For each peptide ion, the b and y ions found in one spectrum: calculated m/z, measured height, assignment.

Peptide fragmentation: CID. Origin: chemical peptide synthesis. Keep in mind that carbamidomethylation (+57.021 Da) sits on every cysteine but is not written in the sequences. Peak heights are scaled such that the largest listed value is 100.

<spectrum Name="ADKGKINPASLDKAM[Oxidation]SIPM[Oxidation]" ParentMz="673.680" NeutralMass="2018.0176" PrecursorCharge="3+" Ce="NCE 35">
<mz_array>263.1060 315.1663 364.2085 372.1878 376.1901 405.1984 412.7349 448.2534 463.2221 491.7694 500.2827 519.2539 548.3115 562.7700 605.8250 610.2575 646.8149 681.2946 703.8364 705.3910 727.4097 778.9087 809.3896 822.4247 824.4258 824.4625 852.9366 895.4996 916.9841 924.4165 927.4931 974.4976 982.5316 1037.5006 1095.6157 1124.5326 1195.5697 1210.6426 1338.7375 1409.7747</mz_array>
<intensity_array>100 1 1 1 2 1 1 5 1 2 1 1 3 1 4 1 3 1 1 5 3 15 2 8 1 1 2 2 1 3 1 1 1 1 1 3 1 3 1 1</intensity_array>
<ion>"y2" "b3" "b7++" "b4" "y3" "y7++" "b8++" "b9++" "y4" "b10++" "b5" "y9++" "b11++" "y10++" "b12++" "y5" "y12++" "y6" "y13++" "b14++" "b7" "b15++" "y7" "b16++" "y15++" "b8" "y16++" "b9" "y17++" "y8" "b18++" "y18++" "b10" "y9" "b11" "y10" "y11" "b12" "b13" "b14"</ion>
</spectrum>

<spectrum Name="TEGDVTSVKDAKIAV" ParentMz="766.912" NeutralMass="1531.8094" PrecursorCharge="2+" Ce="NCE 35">
<mz_array>231.0975 288.1190 302.2074 403.1460 422.2686 430.3024 459.2324 501.3395 502.2144 516.3084 516.7458 552.2644 565.8426 603.2620 616.3119 616.3665 623.3561 651.8668 672.8539 690.2941 708.3724 716.3881 744.4614 789.3625 843.5298 917.4575 930.5618 1031.6095 1032.4844 1103.5215 1130.6780 1231.6165 1245.7048 1302.7263 1344.7006 1415.7377</mz_array>
<intensity_array>4 2 3 9 1 3 1 13 9 1 1 1 8 6 20 20 2 28 100 5 46 2 20 5 16 2 12 22 30 14 5 17 1 3 2 1</intensity_array>
<ion>"b2" "b3" "y3" "b4" "y8++" "y4" "b9++" "y5" "b5" "y10++" "b10++" "b11++" "y11++" "b6" "b12++" "y6" "y12++" "y13++" "b13++" "b7" "b14++" "y14++" "y7" "b8" "y8" "b9" "y9" "y10" "b10" "b11" "y11" "b12" "y12" "y13" "b13" "b14"</ion>
</spectrum>

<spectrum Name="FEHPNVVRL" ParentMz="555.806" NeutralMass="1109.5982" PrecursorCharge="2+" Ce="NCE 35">
<mz_array>256.1186 277.1183 288.2030 313.1401 349.2214 387.2714 412.2085 414.1772 417.7509 482.2722 486.3398 490.2591 511.2299 600.3828 625.2729 697.4355 724.3413 823.4097 834.4944 963.5370 979.5108</mz_array>
<intensity_array>1 3 2 1 8 3 1 42 85 4 4 19 3 6 1 100 2 2 8 1 2</intensity_array>
<ion>"b4++" "b2" "y2" "b5++" "y6++" "y3" "b7++" "b3" "y7++" "y8++" "y4" "b8++" "b4" "y5" "b5" "y6" "b6" "b7" "y7" "y8" "b8"</ion>
</spectrum>

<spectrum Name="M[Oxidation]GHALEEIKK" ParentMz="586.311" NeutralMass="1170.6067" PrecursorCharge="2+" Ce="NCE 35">
<mz_array>205.0641 275.2078 323.6921 328.1471 342.1230 380.2342 388.2918 392.6683 413.1602 415.7527 449.2104 484.2822 512.7929 513.2579 517.3344 526.2442 646.3770 655.2868 759.4611 784.3294 830.4982 897.4135 967.5571 1024.5786 1025.5084</mz_array>
<intensity_array>1 7 1 1 10 1 15 1 8 1 1 100 3 3 13 9 11 12 23 29 30 50 5 2 22</intensity_array>
<ion>"b2" "y2" "y5++" "b6++" "b3" "y6++" "y3" "b7++" "b4" "y7++" "b8++" "y8++" "y9++" "b9++" "y4" "b5" "y5" "b6" "y6" "b7" "y7" "b8" "y8" "y9" "b9"</ion>
</spectrum>

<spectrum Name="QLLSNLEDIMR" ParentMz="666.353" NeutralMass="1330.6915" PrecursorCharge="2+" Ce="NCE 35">
<mz_array>242.1499 306.1594 355.2340 388.7022 419.2435 442.2660 445.7237 489.2397 534.2704 545.7817 556.3090 602.3237 669.3930 776.3971 798.4356 890.4400 913.4625 977.4720 1026.5466 1090.5562 1157.5870 1203.6401</mz_array>
<intensity_array>12 28 21 1 63 3 2 8 63 31 3 4 1 59 3 49 5 100 4 67 4 2</intensity_array>
<ion>"b2" "y2" "b3" "y6++" "y3" "b4" "y7++" "y8++" "y4" "y9++" "b5" "y10++" "b6" "y6" "b7" "y7" "b8" "y8" "b9" "y9" "b10" "y10"</ion>
</spectrum>

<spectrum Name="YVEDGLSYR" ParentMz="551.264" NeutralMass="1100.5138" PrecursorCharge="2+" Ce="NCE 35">
<mz_array>175.1190 263.1390 298.1635 338.1823 392.1816 420.1983 425.2143 469.7325 507.2086 538.2984 564.2300 595.3198 677.3141 710.3468 764.3461 839.3893 927.4094 938.4578</mz_array>
<intensity_array>1 23 1 3 5 2 14 1 7 3 1 12 7 16 2 100 1 3</intensity_array>
<ion>"y1" "b2" "y5++" "y2" "b3" "y7++" "y3" "y8++" "b4" "y4" "b5" "y5" "b6" "y6" "b7" "y7" "b8" "y8"</ion>
</spectrum>

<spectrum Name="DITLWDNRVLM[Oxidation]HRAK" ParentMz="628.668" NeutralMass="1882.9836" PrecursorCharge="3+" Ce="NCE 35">
<mz_array>218.1499 229.1183 256.1586 329.6763 330.1660 374.2510 386.2184 435.7525 443.2500 507.7538 511.3099 513.8031 557.2880 570.8246 613.8300 629.3293 658.3453 687.3477 721.3777 744.3563 755.8772 771.4294 777.9197 828.4435 858.3992 869.4463 870.4978 1014.5003 1026.5989 1113.5687 1226.6528 1373.6882</mz_array>
<intensity_array>1 5 1 1 7 1 1 1 2 2 3 2 2 22 8 1 5 1 54 2 2 4 42 100 12 5 2 1 1 1 1 1</intensity_array>
<ion>"y2" "b2" "y4++" "y5++" "b3" "y3" "y6++" "y7++" "b4" "b8++" "y4" "y8++" "b9++" "y9++" "b10++" "b5" "y5" "b11++" "y11++" "b6" "b12++" "y6" "y12++" "y13++" "b7" "b14++" "y7" "b8" "y8" "b9" "b10" "b11"</ion>
</spectrum>

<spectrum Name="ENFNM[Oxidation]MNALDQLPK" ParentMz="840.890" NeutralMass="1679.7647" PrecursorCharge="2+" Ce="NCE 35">
<mz_array>244.0928 244.1656 357.2496 391.1612 485.3082 505.2041 515.2735 588.7912 600.3351 645.8127 652.2396 713.4192 719.3469 776.3683 783.2800 784.4564 897.3229 898.4993 968.3600 1029.5398 1081.4441 1176.5752 1196.4711 1290.6180 1324.5297 1437.6138 1437.6865 1534.6665 1551.7294</mz_array>
<intensity_array>23 23 27 4 29 2 1 6 98 30 10 58 69 11 12 66 6 100 7 86 13 36 15 37 14 47 47 1 1</intensity_array>
<ion>"b2" "y2" "y3" "b3" "y4" "b4" "y9++" "y10++" "y5" "y11++" "b5" "y6" "y12++" "y13++" "b6" "y7" "b7" "y8" "b8" "y9" "b9" "y10" "b10" "y11" "b11" "b12" "y12" "b13" "y13"</ion>
</spectrum>

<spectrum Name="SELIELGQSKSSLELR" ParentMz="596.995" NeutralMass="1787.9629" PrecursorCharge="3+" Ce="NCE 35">
<mz_array>175.1190 209.1264 217.0819 265.6685 288.2030 330.1660 417.2456 443.2500 460.2640 524.2933 530.3297 543.2955 552.8040 572.2926 586.8115 609.3461 617.3617 630.3275 673.8674 685.3767 704.3937 730.4094 742.3981 751.3909 786.9514 807.9329 851.4727 870.4567 919.5208 957.4888 1047.5793 1085.5837 1172.6157 1217.6848 1259.6478</mz_array>
<intensity_array>1 1 24 1 2 24 8 17 5 5 8 22 45 13 10 28 10 3 98 20 33 100 5 3 100 1 4 3 1 4 1 1 1 1 1</intensity_array>
<ion>"y1" "y3++" "b2" "y4++" "y2" "b3" "y3" "b4" "y8++" "y9++" "y4" "b10++" "y10++" "b5" "b11++" "y11++" "y5" "b12++" "y12++" "b6" "y6" "y13++" "b7" "b14++" "y14++" "b15++" "y15++" "b8" "y8" "b9" "y9" "b10" "b11" "y11" "b12"</ion>
</spectrum>

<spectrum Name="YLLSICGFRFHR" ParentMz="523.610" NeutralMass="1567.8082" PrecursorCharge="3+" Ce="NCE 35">
<mz_array>156.5926 175.1190 230.1268 277.1547 308.1773 312.1779 381.7115 390.2387 410.2223 459.2463 477.2708 490.2376 546.7796 555.7919 590.2957 590.3548 615.3474 629.3260 646.8376 697.8555 703.3797 750.3855 762.4158 807.4069 819.4373 954.4753 979.4679</mz_array>
<intensity_array>1 1 1 21 1 1 1 4 2 1 2 6 9 1 26 26 1 1 100 1 8 1 1 1 1 1 1</intensity_array>
<ion>"y2++" "y1" "y3++" "b2" "y4++" "y2" "y5++" "b3" "y6++" "y3" "b4" "y7++" "y8++" "b9++" "y9++" "b5" "y4" "b10++" "y10++" "b11++" "y11++" "b6" "y5" "b7" "y6" "b8" "y7"</ion>
</spectrum>

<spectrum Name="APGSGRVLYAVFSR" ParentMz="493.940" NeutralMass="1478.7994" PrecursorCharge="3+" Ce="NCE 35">
<mz_array>169.0972 175.1190 205.1133 226.1186 254.6475 262.1510 263.6403 290.1661 313.1506 313.1745 369.7165 370.1721 371.6978 409.2194 428.2398 451.2481 477.7740 486.7667 508.2878 526.2732 536.3009 555.8246 579.3250 584.3353 609.8351 625.3416 627.8513 653.3511 656.3621 704.8884 738.4257 742.3882 855.4723 901.4890 954.5407 972.5261 1071.5946 1110.6418</mz_array>
<intensity_array>5 1 1 1 3 3 1 1 2 2 16 16 4 25 1 22 5 4 18 1 8 1 17 13 1 6 8 1 100 25 5 12 1 3 1 3 1 1</intensity_array>
<ion>"b2" "y1" "y3++" "b3" "y4++" "y2" "b6++" "y5++" "b4" "b7++" "b8++" "b5" "y6++" "y3" "y7++" "b9++" "y8++" "b10++" "y4" "b6" "b11++" "y9++" "y5" "y10++" "b12++" "b7" "y11++" "b13++" "y12++" "y13++" "b8" "y6" "y7" "b9" "y8" "b10" "b11" "y9"</ion>
</spectrum>

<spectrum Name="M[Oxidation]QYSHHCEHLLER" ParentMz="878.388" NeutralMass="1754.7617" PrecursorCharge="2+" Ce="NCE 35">
<mz_array>276.1013 304.1616 417.2456 439.1646 526.1966 530.3297 547.2640 659.3094 663.2555 667.3886 791.3323 796.4312 800.3145 956.4619 960.3451 1089.3877 1093.5208 1226.4465 1230.5796 1317.6117 1339.5306 1452.6147 1480.6750 1581.6573</mz_array>
<intensity_array>4 9 37 15 11 22 7 25 35 79 26 47 33 84 5 29 100 3 27 28 10 17 10 11</intensity_array>
<ion>"b2" "y2" "y3" "b3" "b4" "y4" "y8++" "y10++" "b5" "y5" "b12++" "y6" "b6" "y7" "b7" "b8" "y8" "b9" "y9" "y10" "b10" "b11" "y11" "b12"</ion>
</spectrum>

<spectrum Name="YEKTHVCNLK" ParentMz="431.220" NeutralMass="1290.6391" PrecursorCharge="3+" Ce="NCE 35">
<mz_array>147.1128 211.1077 260.1969 293.1132 317.1731 330.1610 374.2398 379.6952 385.7025 436.2263 459.7105 500.2738 516.7320 522.2559 534.2704 564.7952 573.2740 633.3389 659.3148 758.3832 770.3978 871.4454 918.4138 1032.4568</mz_array>
<intensity_array>10 3 6 24 23 18 16 16 25 7 7 100 38 11 44 66 53 32 16 4 5 6 1 1</intensity_array>
<ion>"y1" "b3++" "y2" "b2" "y5++" "b5++" "y3" "b6++" "y6++" "y7++" "b7++" "y8++" "b8++" "b4" "y4" "y9++" "b9++" "y5" "b5" "b6" "y6" "y7" "b7" "b8"</ion>
</spectrum>

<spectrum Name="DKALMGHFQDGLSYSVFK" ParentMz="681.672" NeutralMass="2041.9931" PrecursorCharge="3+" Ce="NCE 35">
<mz_array>244.1292 280.1490 294.1812 315.1663 322.1761 365.6921 377.1892 393.2496 428.2504 450.7234 450.7449 480.2816 514.7527 559.2908 572.2662 572.2877 600.7770 616.3123 643.3450 645.8219 657.3190 700.8350 714.3513 730.3770 742.8621 753.3712 782.3666 808.3823 825.8827 843.4611 864.9243 875.4169 900.4396 900.4429 900.4825 948.9511 964.4904 1015.5095 1028.4982 1143.5251 1143.5681 1200.5466 1290.6365 1313.6307 1400.6627 1427.6954 1484.7168 1563.7261</mz_array>
<intensity_array>4 1 3 4 1 1 1 1 4 2 2 3 5 4 12 12 2 2 13 7 9 2 5 13 16 6 1 26 2 3 45 2 100 100 100 4 1 12 1 4 4 1 3 1 1 1 1 1</intensity_array>
<ion>"b2" "b5++" "y2" "b3" "y5++" "y6++" "b7++" "y3" "b4" "b8++" "y8++" "y4" "b9++" "b5" "b10++" "y10++" "b11++" "b6" "y5" "y11++" "b12++" "b13++" "y12++" "y6" "y13++" "b7" "b14++" "y14++" "b15++" "y7" "y15++" "b16++" "b8" "y16++" "y8" "b17++" "y17++" "y9" "b9" "b10" "y10" "b11" "y11" "b12" "b13" "y12" "y13" "b14"</ion>
</spectrum>